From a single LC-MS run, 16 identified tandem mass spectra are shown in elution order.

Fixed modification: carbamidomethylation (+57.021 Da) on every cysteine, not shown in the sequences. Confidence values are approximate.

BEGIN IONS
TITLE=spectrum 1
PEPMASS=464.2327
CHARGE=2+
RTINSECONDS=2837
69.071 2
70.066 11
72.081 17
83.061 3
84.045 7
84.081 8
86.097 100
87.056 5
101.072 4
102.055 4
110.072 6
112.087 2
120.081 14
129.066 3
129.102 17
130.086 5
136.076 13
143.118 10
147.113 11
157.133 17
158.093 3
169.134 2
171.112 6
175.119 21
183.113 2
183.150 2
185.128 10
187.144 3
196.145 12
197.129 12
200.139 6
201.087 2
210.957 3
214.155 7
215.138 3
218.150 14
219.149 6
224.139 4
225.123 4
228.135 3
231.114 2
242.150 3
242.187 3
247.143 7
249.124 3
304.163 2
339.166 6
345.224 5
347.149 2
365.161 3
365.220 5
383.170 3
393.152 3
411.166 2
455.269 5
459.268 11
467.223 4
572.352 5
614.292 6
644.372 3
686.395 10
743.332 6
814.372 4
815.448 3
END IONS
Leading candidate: LAQ[+0.9840]FYER 95%
PTMs: deamidation on Q3; Error: +1.1 ppm; Backbone bonds with an ion: 6 of 6
Ions assigned:
m/z 86.097: imm. L/I
m/z 175.119: y_1
m/z 157.133: a_2
m/z 120.081: imm. F
m/z 136.076: imm. Y
m/z 185.128: b_2
m/z 84.045: imm. E-H2O
m/z 614.292: y_4
m/z 743.332: y_5
m/z 102.055: imm. E
m/z 467.223: y_3
m/z 814.372: y_6
m/z 158.093: y_1-NH3
m/z 201.087: int AQ[+0.9840]
m/z 112.087: imm. R-NH3
m/z 304.163: y_2

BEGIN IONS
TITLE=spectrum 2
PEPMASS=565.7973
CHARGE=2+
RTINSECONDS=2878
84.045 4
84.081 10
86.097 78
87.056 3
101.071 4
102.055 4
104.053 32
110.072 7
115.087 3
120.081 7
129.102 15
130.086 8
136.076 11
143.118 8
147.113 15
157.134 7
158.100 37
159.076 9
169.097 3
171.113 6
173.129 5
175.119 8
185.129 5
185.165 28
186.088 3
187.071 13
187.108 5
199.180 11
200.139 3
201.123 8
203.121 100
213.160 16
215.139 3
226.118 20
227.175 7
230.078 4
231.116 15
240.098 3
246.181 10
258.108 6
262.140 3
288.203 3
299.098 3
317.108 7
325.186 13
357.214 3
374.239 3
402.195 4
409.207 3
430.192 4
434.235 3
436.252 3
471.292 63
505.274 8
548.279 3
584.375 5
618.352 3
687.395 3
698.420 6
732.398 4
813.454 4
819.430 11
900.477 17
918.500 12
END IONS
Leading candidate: MVSN[+0.9840]NIPQVK 98%
PTMs: deamidation on N4; Error: -0.1 ppm; Backbone bonds with an ion: 7 of 9
Ions assigned:
m/z 203.121: a_2
m/z 86.097: imm. L/I
m/z 471.292: y_4
m/z 104.053: imm. M
m/z 226.118: int PQ
m/z 900.477: y_8
m/z 147.113: y_1
m/z 129.102: y_1-H2O
m/z 231.116: b_2
m/z 325.186: int NIP
m/z 246.181: y_2
m/z 84.081: imm. K-NH3
m/z 130.086: y_1-NH3
m/z 317.108: int SN[+0.9840]N
m/z 698.420: y_6
m/z 584.375: y_5
m/z 187.108: int VS
m/z 101.071: imm. Q
m/z 230.078: int N[+0.9840]N
m/z 430.192: int SN[+0.9840]NI
m/z 84.045: imm. Q-NH3
m/z 87.056: imm. N
m/z 374.239: y_3
m/z 357.214: y_3-NH3
m/z 299.098: int SN[+0.9840]N-H2O
m/z 169.097: int VS-H2O

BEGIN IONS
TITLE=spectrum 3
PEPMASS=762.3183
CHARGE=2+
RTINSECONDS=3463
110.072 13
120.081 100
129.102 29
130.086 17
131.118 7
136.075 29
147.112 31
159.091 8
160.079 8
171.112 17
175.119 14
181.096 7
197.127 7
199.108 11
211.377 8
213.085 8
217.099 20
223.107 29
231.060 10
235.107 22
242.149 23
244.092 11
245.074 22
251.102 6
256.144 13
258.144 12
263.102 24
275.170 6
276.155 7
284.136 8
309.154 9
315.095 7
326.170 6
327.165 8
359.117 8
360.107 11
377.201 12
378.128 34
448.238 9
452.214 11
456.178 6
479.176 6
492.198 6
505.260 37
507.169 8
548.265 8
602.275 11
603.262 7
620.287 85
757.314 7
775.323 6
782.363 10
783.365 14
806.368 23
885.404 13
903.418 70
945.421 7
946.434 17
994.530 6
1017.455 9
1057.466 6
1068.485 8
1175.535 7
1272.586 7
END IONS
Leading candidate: FDDENPWN[+0.9840]GATEK 99%
PTMs: deamidation on N8; Error: +0.5 ppm; Backbone bonds with an ion: 11 of 12
Ions assigned:
m/z 120.081: imm. F
m/z 620.287: y_6
m/z 903.418: y_8
m/z 505.260: y_5
m/z 378.128: b_3
m/z 147.112: y_1
m/z 129.102: y_1-H2O
m/z 263.102: b_2
m/z 806.368: y_7
m/z 235.107: a_2
m/z 245.074: int DE
m/z 130.086: y_1-NH3
m/z 256.144: int PW-CO
m/z 885.404: y_8-H2O
m/z 377.201: y_3
m/z 258.144: y_2-H2O
m/z 452.214: y_8^2+
m/z 602.275: y_6-H2O
m/z 244.092: int EN
m/z 231.060: int DD
m/z 448.238: y_4
m/z 1017.455: y_9
m/z 284.136: int PW
m/z 159.091: imm. W
m/z 507.169: b_4
m/z 359.117: int DEN
m/z 276.155: y_2
m/z 603.262: y_6-NH3
m/z 479.176: a_4

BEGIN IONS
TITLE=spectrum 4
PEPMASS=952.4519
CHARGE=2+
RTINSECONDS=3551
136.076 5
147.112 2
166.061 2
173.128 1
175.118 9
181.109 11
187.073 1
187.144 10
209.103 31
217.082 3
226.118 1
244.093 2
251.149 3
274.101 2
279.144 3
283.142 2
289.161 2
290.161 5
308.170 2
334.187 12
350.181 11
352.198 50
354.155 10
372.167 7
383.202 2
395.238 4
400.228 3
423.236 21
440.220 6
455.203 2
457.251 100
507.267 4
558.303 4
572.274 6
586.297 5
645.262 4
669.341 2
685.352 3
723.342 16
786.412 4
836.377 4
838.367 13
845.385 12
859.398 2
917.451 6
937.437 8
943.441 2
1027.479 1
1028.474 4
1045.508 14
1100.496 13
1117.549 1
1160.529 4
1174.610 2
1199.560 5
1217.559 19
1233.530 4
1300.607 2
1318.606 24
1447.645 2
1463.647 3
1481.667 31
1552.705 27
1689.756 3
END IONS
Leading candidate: TIHAYTGDQMTLDGPQR 99%
PTMs: none; Error: -0.1 ppm; Backbone bonds with an ion: 14 of 16
Ions assigned:
m/z 457.251: y_4
m/z 352.198: b_3
m/z 209.103: int HA
m/z 1481.667: y_13
m/z 1552.705: y_14
m/z 1318.606: y_12
m/z 423.236: b_4
m/z 1217.559: y_11
m/z 1045.508: y_9
m/z 1100.496: b_10-H2O
m/z 334.187: b_3-H2O
m/z 845.385: y_15^2+
m/z 181.109: int HA-CO
m/z 187.144: a_2
m/z 175.118: y_1
m/z 372.167: int HAY
m/z 572.274: y_5
m/z 440.220: y_4-NH3
m/z 917.451: y_8
m/z 1199.560: y_11-H2O
m/z 136.076: imm. Y
m/z 586.297: b_5
m/z 1028.474: y_9-NH3
m/z 786.412: y_7
m/z 836.377: y_15-H2O^2+
m/z 558.303: a_5
m/z 395.238: a_4
m/z 1160.529: y_10
m/z 685.352: y_6
m/z 1463.647: y_13-H2O
m/z 251.149: int IH
m/z 400.228: y_3
m/z 1689.756: y_15
m/z 283.142: int GPQ
m/z 943.441: precursor-H2O^2+
m/z 1300.607: y_12-H2O
m/z 1447.645: b_13
m/z 383.202: y_3-NH3
m/z 859.398: b_8
m/z 244.093: int DQ
m/z 669.341: b_6-H2O
m/z 274.101: int TGD
m/z 226.118: int PQ

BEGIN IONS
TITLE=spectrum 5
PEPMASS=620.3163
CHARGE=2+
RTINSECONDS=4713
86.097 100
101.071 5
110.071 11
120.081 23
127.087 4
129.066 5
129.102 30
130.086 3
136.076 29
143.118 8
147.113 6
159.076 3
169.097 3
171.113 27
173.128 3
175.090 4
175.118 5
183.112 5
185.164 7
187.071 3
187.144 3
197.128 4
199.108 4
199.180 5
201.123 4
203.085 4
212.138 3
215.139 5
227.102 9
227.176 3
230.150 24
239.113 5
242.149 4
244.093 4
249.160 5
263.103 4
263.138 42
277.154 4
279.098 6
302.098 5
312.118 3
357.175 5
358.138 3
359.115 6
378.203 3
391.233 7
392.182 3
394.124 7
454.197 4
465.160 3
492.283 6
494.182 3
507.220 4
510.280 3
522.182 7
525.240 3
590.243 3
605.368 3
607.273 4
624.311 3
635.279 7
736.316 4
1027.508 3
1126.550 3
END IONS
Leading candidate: IGADDYITKPF 95%
PTMs: none; Error: -0.2 ppm; Backbone bonds with an ion: 8 of 10
Ions assigned:
m/z 86.097: imm. L/I
m/z 263.138: y_2
m/z 136.076: imm. Y
m/z 171.113: b_2
m/z 230.150: int TK
m/z 120.081: imm. F
m/z 143.118: a_2
m/z 394.124: int DDY
m/z 391.233: y_3
m/z 279.098: int DY
m/z 492.283: y_4
m/z 101.071: int GA-CO
m/z 357.175: b_4
m/z 302.098: int ADD
m/z 215.139: int IT
m/z 249.160: int YI-CO
m/z 129.066: int GA
m/z 244.093: int GAD
m/z 197.128: int IT-H2O
m/z 454.197: b_5-H2O
m/z 242.149: b_3
m/z 277.154: int YI
m/z 212.138: int TK-H2O
m/z 378.203: int YIT
m/z 392.182: int DYI
m/z 465.160: int ADDY
m/z 605.368: y_5
m/z 1126.550: y_10
m/z 187.144: int IT-CO
m/z 159.076: int AD-CO
m/z 187.071: int AD

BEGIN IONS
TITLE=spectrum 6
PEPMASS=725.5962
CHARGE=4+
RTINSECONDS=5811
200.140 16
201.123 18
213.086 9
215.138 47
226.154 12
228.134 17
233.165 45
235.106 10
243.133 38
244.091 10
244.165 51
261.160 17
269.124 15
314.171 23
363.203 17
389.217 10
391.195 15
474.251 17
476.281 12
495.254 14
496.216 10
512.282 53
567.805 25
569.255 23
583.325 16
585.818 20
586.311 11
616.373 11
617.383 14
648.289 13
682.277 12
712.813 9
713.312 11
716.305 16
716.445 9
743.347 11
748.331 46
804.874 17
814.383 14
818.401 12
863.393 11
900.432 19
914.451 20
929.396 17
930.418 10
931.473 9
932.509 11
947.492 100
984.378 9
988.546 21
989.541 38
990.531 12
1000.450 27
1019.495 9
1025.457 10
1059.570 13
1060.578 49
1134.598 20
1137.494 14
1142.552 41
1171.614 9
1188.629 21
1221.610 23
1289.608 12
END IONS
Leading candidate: LEAIKEDDLDFLAESAHADACAPGNPK isolated at M+2 99%
PTMs: only the fixed ones; Backbone bonds with an ion: 15 of 26
Ions assigned:
m/z 512.282: y_5
m/z 244.165: y_2
m/z 215.138: a_2
m/z 748.331: y_15^2+
m/z 1142.552: b_10
m/z 243.133: b_2
m/z 1000.450: y_10
m/z 569.255: y_11^2+
m/z 314.171: b_3
m/z 914.451: b_8
m/z 804.874: y_16^2+
m/z 583.325: y_6
m/z 269.124: int PGN
m/z 495.254: y_5-NH3
m/z 1137.494: y_11
m/z 814.383: y_8
m/z 648.289: y_13^2+
m/z 1289.608: b_11
m/z 226.154: y_2-H2O
m/z 713.312: y_14^2+ iso1
m/z 743.347: y_7
m/z 712.813: y_14^2+

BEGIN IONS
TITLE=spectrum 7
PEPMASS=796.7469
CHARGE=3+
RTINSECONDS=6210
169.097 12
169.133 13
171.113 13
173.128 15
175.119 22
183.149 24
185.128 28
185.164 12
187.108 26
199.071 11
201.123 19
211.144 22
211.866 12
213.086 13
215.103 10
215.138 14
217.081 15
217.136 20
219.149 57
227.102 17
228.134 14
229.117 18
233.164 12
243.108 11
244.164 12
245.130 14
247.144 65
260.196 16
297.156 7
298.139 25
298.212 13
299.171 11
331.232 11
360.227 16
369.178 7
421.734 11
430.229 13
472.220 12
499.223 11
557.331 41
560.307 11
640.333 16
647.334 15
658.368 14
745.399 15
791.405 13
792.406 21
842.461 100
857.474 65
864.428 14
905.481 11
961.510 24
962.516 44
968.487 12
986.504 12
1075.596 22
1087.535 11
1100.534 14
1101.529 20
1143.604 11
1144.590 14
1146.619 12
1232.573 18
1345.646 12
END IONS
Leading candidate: ALIANGVFAVSEGANMPSTPEAIK isolated at M+1 90%
PTMs: none; Backbone bonds with an ion: 10 of 23
Ions assigned:
m/z 842.461: y_8
m/z 857.474: b_9
m/z 557.331: y_5
m/z 185.128: b_2
m/z 298.139: int PEA
m/z 792.406: y_16-H2O^2+
m/z 260.196: y_2
m/z 745.399: y_7
m/z 658.368: y_6
m/z 298.212: b_3
m/z 1087.535: y_10
m/z 299.171: int IAN
m/z 331.232: y_3
m/z 421.734: y_8^2+
m/z 243.108: int ANG

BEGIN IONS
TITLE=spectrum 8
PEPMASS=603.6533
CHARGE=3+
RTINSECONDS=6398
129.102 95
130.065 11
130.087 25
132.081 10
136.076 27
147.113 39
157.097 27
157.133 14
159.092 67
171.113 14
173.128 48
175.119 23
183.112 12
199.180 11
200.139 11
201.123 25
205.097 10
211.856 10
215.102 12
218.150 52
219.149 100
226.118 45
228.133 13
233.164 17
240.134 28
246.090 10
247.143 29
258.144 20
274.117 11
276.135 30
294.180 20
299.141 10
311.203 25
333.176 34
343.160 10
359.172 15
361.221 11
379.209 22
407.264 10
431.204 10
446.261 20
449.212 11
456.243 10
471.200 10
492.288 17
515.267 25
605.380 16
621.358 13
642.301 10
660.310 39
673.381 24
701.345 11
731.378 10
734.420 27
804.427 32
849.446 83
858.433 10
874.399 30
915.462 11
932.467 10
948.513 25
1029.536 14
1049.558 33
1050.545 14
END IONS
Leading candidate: FVAGFIGSPQMNLIDAK isolated at M+1 99%
PTMs: none; Backbone bonds with an ion: 8 of 16
Ions assigned:
m/z 219.149: a_2
m/z 129.102: y_1-H2O
m/z 218.150: y_2
m/z 147.113: y_1
m/z 333.176: y_3
m/z 804.427: y_7
m/z 276.135: int AGF
m/z 247.143: b_2
m/z 240.134: int IGS-H2O
m/z 515.267: y_9^2+
m/z 201.123: y_2-NH3
m/z 130.087: y_1-NH3
m/z 673.381: y_6
m/z 258.144: int IGS
m/z 446.261: y_4
m/z 359.172: int MNL
m/z 1029.536: y_9
m/z 228.133: int VAG
m/z 200.139: y_2-H2O
m/z 915.462: y_8-NH3
m/z 456.243: int NLID
m/z 471.200: int PQMN

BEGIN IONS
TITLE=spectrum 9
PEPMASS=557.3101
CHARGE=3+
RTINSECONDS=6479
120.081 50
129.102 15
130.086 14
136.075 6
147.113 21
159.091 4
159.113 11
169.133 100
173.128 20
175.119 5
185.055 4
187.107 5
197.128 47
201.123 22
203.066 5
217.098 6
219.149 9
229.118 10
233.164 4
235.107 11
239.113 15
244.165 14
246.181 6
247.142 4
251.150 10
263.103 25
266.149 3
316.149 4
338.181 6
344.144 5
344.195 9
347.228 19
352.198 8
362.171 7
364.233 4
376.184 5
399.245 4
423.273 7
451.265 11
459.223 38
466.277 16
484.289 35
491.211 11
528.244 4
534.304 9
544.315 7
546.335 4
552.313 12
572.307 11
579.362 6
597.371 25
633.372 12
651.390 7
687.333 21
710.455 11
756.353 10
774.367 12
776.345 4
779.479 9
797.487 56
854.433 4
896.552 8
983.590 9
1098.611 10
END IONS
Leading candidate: PVFDLDSVSLLHTVK 99%
PTMs: none; Error: -0.1 ppm; Backbone bonds with an ion: 13 of 14
Ions assigned:
m/z 169.133: a_2
m/z 797.487: y_7
m/z 120.081: imm. F
m/z 197.128: b_2
m/z 459.223: b_4
m/z 484.289: y_4
m/z 597.371: y_5
m/z 263.103: int FD
m/z 201.123: int SL
m/z 687.333: b_6
m/z 147.113: y_1
m/z 173.128: int SL-CO
m/z 347.228: y_3
m/z 466.277: y_4-H2O
m/z 129.102: y_1-H2O
m/z 239.113: int HT
m/z 130.086: y_1-NH3
m/z 774.367: b_7
m/z 572.307: b_5
m/z 491.211: int FDLD
m/z 451.265: int SLLH
m/z 159.113: int SV-CO
m/z 710.455: y_6
m/z 235.107: int FD-CO
m/z 229.118: int DL
m/z 1098.611: y_10
m/z 251.150: int LH
m/z 756.353: b_7-H2O
m/z 344.195: b_3
m/z 219.149: int VF-CO
m/z 779.479: y_7-H2O
m/z 983.590: y_9
m/z 352.198: int LHT
m/z 896.552: y_8
m/z 362.171: int VFD
m/z 544.315: a_5
m/z 338.181: int HTV
m/z 246.181: y_2
m/z 579.362: y_5-H2O
m/z 376.184: int FDL
m/z 187.107: int SV
m/z 344.144: int DLD
m/z 203.066: int DS
m/z 399.245: y_7^2+
m/z 185.055: int DS-H2O
m/z 247.142: int VF
m/z 316.149: int LDS
m/z 364.233: int LLH

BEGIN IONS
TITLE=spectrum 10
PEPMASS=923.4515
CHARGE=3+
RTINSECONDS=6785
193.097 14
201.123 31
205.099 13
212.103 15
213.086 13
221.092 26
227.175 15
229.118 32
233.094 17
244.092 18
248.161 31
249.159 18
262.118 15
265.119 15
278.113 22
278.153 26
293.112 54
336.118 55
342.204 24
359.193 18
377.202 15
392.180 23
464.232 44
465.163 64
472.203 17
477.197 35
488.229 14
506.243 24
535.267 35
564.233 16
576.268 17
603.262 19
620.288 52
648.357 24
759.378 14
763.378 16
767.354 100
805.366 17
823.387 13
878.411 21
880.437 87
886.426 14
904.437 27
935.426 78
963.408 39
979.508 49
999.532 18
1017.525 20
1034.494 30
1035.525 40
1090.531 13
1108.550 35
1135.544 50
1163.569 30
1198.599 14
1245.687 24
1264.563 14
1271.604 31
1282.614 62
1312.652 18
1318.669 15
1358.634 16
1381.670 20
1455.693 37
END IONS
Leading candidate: YGITGTTEVLYNPSYEVLFNEETK isolated at M+1 99%
PTMs: none; Backbone bonds with an ion: 15 of 23
Ions assigned:
m/z 767.354: y_6
m/z 880.437: y_7
m/z 620.288: y_5
m/z 979.508: y_8
m/z 1035.525: b_10
m/z 1455.693: y_12
m/z 1108.550: y_9
m/z 477.197: int PSYE
m/z 248.161: y_2
m/z 1271.604: y_10
m/z 904.437: b_9-H2O
m/z 221.092: b_2
m/z 506.243: y_4
m/z 342.204: int EVL
m/z 392.180: int YEV
m/z 1017.525: b_10-H2O
m/z 603.262: y_5-NH3
m/z 1312.652: b_12
m/z 359.193: y_3-H2O
m/z 805.366: b_8-H2O
m/z 576.268: int PSYEV
m/z 1358.634: y_11
m/z 377.202: y_3
m/z 488.229: y_4-H2O
m/z 193.097: a_2
m/z 1198.599: b_11
m/z 1090.531: y_9-H2O
m/z 823.387: b_8

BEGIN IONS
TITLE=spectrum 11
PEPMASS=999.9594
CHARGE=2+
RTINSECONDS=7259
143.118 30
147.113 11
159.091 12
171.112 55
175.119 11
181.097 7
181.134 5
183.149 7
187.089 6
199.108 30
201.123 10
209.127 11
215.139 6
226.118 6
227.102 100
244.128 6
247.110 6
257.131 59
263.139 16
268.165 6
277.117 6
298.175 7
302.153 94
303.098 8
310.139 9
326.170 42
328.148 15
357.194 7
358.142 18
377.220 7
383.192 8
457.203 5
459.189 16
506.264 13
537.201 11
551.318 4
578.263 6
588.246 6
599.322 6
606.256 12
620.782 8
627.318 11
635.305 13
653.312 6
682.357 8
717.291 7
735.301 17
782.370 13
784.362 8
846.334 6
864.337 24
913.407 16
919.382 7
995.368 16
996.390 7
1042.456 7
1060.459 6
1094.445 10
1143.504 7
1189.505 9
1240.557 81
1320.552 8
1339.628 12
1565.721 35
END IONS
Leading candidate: GIMMPEVPTEMFEEMVK isolated at M+1 99%
PTMs: none; Backbone bonds with an ion: 13 of 16
Ions assigned:
m/z 302.153: b_3
m/z 1240.557: y_10
m/z 171.112: b_2
m/z 326.170: int PEV
m/z 1565.721: y_13
m/z 143.118: a_2
m/z 358.142: int MPE
m/z 735.301: int PTEMFE
m/z 913.407: y_7
m/z 459.189: int PTEM
m/z 328.148: int PTE
m/z 635.305: y_5
m/z 782.370: y_6
m/z 506.264: y_4
m/z 606.256: int PTEMF
m/z 1339.628: y_11
m/z 147.113: y_1
m/z 537.201: int EMFE
m/z 310.139: int PTE-H2O
m/z 620.782: y_10^2+
m/z 298.175: int VPT
m/z 1042.456: y_8
m/z 1143.504: y_9
m/z 377.220: y_3
m/z 653.312: int PEVPTE

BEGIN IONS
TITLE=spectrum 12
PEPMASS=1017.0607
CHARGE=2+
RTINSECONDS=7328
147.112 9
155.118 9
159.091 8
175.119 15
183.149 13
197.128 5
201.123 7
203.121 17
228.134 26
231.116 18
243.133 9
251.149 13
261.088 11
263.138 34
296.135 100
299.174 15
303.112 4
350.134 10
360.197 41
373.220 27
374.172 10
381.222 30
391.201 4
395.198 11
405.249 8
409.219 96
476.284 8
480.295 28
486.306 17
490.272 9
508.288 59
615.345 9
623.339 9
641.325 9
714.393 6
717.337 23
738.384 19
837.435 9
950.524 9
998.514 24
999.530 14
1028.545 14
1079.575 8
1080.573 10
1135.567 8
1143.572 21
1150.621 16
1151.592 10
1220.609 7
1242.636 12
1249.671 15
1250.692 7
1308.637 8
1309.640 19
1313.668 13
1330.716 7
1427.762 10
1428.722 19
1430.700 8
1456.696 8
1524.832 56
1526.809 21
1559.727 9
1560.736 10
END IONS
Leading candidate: TGHLVPPPLAFDVLEAVEK isolated at M+1 90%
PTMs: none; Backbone bonds with an ion: 7 of 18
Ions assigned:
m/z 296.135: b_3
m/z 409.219: b_4
m/z 508.288: b_5
m/z 1524.832: y_14
m/z 381.222: a_4
m/z 480.295: a_5
m/z 1427.762: y_13
m/z 490.272: b_5-H2O
m/z 641.325: int PPLAFD
m/z 623.339: b_12^2+
m/z 147.112: y_1
m/z 476.284: int PPPLA
m/z 405.249: int PPPL
m/z 1330.716: y_12
m/z 714.393: y_13^2+

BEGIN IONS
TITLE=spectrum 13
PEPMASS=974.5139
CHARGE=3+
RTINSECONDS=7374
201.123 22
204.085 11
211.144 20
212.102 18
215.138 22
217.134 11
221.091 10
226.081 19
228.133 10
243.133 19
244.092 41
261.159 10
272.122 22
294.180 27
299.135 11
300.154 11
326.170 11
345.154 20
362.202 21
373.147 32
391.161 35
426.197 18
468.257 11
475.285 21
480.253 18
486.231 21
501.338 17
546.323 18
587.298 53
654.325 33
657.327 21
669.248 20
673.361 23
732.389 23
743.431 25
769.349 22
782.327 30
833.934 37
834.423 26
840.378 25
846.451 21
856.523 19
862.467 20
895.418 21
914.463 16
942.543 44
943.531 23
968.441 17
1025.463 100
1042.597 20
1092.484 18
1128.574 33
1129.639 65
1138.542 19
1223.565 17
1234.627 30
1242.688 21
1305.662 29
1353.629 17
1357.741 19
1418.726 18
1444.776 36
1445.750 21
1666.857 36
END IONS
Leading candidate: IAFQNVTAEQAASAVIAYEPIWAIGTGK isolated at M+2 90%
PTMs: none; Backbone bonds with an ion: 7 of 27
Ions assigned:
m/z 942.543: y_9
m/z 1234.627: y_11
m/z 1305.662: y_12
m/z 673.361: b_6
m/z 362.202: y_4
m/z 475.285: y_5
m/z 546.323: y_6

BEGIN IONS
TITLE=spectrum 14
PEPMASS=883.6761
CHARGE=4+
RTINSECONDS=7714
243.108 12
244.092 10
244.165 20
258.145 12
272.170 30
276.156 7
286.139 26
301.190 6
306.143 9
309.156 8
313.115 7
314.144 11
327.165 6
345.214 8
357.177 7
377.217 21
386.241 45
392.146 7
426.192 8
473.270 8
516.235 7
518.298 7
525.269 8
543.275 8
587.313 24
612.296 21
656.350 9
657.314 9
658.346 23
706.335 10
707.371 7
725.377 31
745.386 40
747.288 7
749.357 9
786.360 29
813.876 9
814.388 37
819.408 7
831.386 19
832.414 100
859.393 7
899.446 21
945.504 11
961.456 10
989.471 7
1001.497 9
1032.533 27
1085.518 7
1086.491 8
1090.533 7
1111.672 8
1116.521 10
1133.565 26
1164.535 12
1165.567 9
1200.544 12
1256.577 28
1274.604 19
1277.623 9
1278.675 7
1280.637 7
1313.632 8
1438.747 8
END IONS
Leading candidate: AVDPQTIFEDASLVFDQSEGTFTSISSANSPAAK isolated at M+1 90%
PTMs: none; Backbone bonds with an ion: 16 of 33
Ions assigned:
m/z 832.414: y_9
m/z 386.241: y_4
m/z 745.386: y_8
m/z 725.377: b_7
m/z 1256.577: b_12-H2O
m/z 1032.533: y_11
m/z 286.139: b_3
m/z 1133.565: y_12
m/z 587.313: y_6
m/z 658.346: y_7
m/z 612.296: b_6
m/z 1274.604: b_12
m/z 258.145: a_3
m/z 945.504: y_10
m/z 1116.521: b_10
m/z 244.092: int DQ
m/z 306.143: int GTF
m/z 1001.497: b_9
m/z 473.270: y_5
m/z 309.156: int PQT-H2O
m/z 707.371: b_7-H2O
m/z 392.146: int FED
m/z 1280.637: y_13
m/z 327.165: int PQT

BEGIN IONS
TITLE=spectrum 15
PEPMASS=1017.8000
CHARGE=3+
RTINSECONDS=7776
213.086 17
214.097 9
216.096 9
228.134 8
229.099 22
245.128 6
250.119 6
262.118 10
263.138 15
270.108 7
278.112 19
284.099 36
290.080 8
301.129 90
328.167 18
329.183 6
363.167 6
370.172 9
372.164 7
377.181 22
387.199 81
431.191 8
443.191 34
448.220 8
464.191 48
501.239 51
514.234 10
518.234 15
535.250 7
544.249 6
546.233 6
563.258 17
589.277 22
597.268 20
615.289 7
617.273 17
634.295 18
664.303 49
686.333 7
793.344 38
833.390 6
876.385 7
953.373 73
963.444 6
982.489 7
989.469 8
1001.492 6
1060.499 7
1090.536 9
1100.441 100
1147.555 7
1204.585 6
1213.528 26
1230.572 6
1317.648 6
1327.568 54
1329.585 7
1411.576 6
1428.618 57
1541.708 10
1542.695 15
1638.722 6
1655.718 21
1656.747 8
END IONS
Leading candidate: WNYVAPMVDATFNLTNLFCEYNPDR isolated at M+1 99%
PTMs: only the fixed ones; Backbone bonds with an ion: 14 of 24
Ions assigned:
m/z 1100.441: y_8
m/z 301.129: b_2
m/z 387.199: y_3
m/z 953.373: y_7
m/z 1428.618: y_11
m/z 1327.568: y_10
m/z 501.239: y_4
m/z 664.303: y_5
m/z 464.191: b_3
m/z 793.344: y_6
m/z 284.099: b_2-NH3
m/z 443.191: int PMVD
m/z 1213.528: y_9
m/z 377.181: int NYV
m/z 229.099: int PM
m/z 278.112: int NY
m/z 328.167: int PMV
m/z 634.295: b_5
m/z 617.273: b_5-NH3
m/z 213.086: int PD
m/z 563.258: b_4
m/z 263.138: int YV
m/z 514.234: int PMVDA
m/z 262.118: int FN
m/z 1541.708: y_12
m/z 216.096: int TN
m/z 370.172: y_3-NH3
m/z 290.080: int CE
m/z 228.134: int NL
m/z 448.220: int NYVA
m/z 1638.722: y_13-NH3
m/z 546.233: b_4-NH3
m/z 329.183: int NLT
m/z 363.167: int TFN
m/z 250.119: int NY-CO
m/z 1411.576: y_11-NH3

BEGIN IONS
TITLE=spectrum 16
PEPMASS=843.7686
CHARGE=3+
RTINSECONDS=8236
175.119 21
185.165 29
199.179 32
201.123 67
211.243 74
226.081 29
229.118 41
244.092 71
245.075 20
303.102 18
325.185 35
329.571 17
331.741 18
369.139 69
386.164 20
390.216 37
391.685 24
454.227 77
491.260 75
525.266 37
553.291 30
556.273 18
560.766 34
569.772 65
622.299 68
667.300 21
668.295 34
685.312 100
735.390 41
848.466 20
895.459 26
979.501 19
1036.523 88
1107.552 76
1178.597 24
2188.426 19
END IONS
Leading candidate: QEQVEAPLNEVLAAGMILMTGWK isolated at M+1 99%
PTMs: none; Backbone bonds with an ion: 12 of 22
Ions assigned:
m/z 685.312: b_6
m/z 1036.523: y_9
m/z 454.227: int PLNE
m/z 1107.552: y_10
m/z 491.260: y_4
m/z 244.092: int NE
m/z 369.139: b_3-NH3
m/z 622.299: y_5
m/z 201.123: int VE-CO
m/z 735.390: y_6
m/z 229.118: int VE
m/z 390.216: y_3
m/z 325.185: int PLN
m/z 668.295: b_6-NH3
m/z 553.291: int PLNEV
m/z 226.081: int NE-H2O
m/z 895.459: b_8
m/z 1178.597: y_11
m/z 667.300: b_6-H2O
m/z 848.466: y_7
m/z 386.164: b_3
m/z 979.501: y_8

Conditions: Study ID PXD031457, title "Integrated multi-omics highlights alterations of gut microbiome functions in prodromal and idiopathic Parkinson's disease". Conditions of this sample: organism: human gut metagenome; material: feces. Protein digestion was performed with trypsin. Instrument of acquisition: Q Exactive HF.